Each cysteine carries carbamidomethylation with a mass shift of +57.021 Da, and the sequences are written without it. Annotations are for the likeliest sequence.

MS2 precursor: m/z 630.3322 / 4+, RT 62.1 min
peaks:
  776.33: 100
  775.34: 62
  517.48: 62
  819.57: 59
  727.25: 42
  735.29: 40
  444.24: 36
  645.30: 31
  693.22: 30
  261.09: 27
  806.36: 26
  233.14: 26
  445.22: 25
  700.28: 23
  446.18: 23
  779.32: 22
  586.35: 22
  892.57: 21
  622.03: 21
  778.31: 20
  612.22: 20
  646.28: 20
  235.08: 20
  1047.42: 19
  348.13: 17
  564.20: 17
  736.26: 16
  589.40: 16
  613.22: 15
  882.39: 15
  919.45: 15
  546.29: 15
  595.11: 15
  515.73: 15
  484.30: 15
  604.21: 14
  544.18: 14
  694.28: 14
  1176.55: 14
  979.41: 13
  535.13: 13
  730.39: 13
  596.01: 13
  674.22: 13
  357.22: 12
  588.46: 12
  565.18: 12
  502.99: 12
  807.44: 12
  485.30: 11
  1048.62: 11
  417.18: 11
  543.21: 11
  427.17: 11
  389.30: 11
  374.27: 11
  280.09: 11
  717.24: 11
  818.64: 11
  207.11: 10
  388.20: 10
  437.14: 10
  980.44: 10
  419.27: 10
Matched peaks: b4 at 388.20, y3 at 417.18, y12 3+ at 517.48, b5 at 535.13, y13 3+ or y4-H2O at 546.29, y4 at 564.20, y10 2+ at 645.30, y5 at 693.22, y5 M+1 at 694.28, b7-H2O at 717.24, y11 2+ or b13-H2O 2+ at 727.25, b7 at 735.29, y12 2+ at 775.34, y6 at 806.36, y6 M+1 at 807.44, b8 at 882.39, y14 2+ at 892.57, y7 at 919.45, y8 at 1047.42, y9 at 1176.55
Match: GKSDFSLFSPYLEQLIEFNKR (prob. 0.99)
Modifications: none | Precursor mass error: +3.7 ppm | Explained intensity: 37% | Cleavages seen: 13 of 20 | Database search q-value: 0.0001

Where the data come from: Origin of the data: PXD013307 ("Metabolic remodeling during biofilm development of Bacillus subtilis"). This sample is of Bacillus subtilis subsp. subtilis NCIB 3610 = ATCC 6051 = DSM 10 origin. Cleavage enzyme: trypsin. These are HCD spectra. Fragments were measured at unit resolution, so match them within 0.5 m/z.